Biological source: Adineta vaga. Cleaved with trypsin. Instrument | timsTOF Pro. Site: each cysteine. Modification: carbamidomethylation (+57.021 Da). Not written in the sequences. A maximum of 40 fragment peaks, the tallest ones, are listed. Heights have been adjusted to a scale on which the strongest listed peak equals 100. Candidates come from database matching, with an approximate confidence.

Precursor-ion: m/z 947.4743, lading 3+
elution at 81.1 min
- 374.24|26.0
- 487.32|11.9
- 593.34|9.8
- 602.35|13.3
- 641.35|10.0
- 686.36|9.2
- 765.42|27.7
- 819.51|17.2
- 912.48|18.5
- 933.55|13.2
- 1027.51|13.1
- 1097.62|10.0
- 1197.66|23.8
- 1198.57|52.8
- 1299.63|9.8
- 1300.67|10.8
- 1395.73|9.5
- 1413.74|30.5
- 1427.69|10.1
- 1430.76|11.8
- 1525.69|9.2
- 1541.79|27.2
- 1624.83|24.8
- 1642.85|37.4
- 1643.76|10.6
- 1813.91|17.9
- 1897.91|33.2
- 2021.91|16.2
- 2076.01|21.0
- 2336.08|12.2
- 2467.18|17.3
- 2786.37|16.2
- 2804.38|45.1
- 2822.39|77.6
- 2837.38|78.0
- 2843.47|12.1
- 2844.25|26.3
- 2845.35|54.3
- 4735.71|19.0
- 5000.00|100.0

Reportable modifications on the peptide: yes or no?
Negative.

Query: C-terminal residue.
K, that is, lysine.

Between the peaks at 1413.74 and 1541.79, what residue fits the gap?
A difference of 128.05 is observed; it matches glutamine (Q), residue mass 128.06.

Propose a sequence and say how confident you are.
LLTQHLLNYTTDQTGNDFYDILNK
Estimated confidence: 99%

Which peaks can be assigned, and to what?
y3 = 374.24, y4 = 487.32, b5 = 593.34, y5 = 602.35, b11-NH3++ = 641.35, y6 = 765.42, b7 = 819.51, y7 = 912.48, b8 = 933.55, y8 = 1027.51, b10 = 1197.66, y10 = 1198.57, y11 = 1299.63, b12-H2O = 1395.73, b12 = 1413.74, y12 = 1427.69, y13-NH3 = 1525.69, b13 = 1541.79, b14-H2O = 1624.83, b14 = 1642.85, y14 = 1643.76, b16 = 1813.91, y17 = 2021.91, b18 = 2076.01, b20-H2O = 2336.08, b21 = 2467.18

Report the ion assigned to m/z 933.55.
m/z 933.55 is b8: the first 8 residues (LLTQHLLN), charge 1+.

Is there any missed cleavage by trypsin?
No missed cleavages.

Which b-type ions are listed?
b5, b7, b8, b10, b12, b13, b14, b16, b18 and b21.

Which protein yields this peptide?
Uncharacterized protein (BJG266_LOCUS44131, A0A815UTH3, Adineta steineri), residues 509 to 532 (other genes whose proteins hold it: 6).